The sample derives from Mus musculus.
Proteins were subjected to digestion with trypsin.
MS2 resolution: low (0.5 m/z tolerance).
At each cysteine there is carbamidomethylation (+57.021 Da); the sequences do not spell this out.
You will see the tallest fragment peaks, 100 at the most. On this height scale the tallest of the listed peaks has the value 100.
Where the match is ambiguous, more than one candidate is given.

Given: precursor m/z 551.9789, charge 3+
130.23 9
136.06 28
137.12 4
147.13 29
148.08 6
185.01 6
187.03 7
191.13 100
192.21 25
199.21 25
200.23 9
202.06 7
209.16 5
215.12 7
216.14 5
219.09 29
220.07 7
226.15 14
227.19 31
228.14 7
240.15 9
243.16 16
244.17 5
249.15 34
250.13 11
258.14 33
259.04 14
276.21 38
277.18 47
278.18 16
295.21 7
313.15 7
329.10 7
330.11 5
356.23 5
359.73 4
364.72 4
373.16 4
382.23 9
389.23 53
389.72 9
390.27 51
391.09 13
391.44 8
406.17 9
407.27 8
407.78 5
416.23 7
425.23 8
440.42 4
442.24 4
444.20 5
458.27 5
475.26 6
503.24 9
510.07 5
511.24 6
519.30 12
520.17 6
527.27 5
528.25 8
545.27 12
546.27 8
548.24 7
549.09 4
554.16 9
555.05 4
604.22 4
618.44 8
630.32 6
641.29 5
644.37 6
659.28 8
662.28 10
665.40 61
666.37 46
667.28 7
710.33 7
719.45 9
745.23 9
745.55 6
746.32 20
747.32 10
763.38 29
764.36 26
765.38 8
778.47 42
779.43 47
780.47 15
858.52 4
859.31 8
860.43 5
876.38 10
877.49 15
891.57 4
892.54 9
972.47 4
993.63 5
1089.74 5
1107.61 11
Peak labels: y1 +K (147.13); y2 +E (276.21); y3 +L (389.23); y5 +IY (665.40); y6 +I (778.47); y6++ (389.72); y7 +L (891.57); y9++ +NT (554.16); b2 +AF (219.09); b5 +SNK (548.24); b6 +N (662.28); b7 +T (763.38); b7++ (382.23); b8 +L (876.38); y2-H2O (258.14); b6-H2O (644.37); b9-NH3 (972.47); a2 (191.13); immonium Y (136.06)
Best match: AFSNKNTLIIYLEK - 99%
Modified residues: none
Elemental formula: C77H124N18O22
Calculated monoisotopic mass: 1652.9138 Da
Mass error: +0.7 ppm
Matched intensity: 37%
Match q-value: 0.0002
Protein: Complement C3 (C3, P01027)
Species: Mus musculus
Measured neutral mass: 1652.915 Da
Residues whose order the peaks leave open: A1-F2, S3-K5, I10-Y11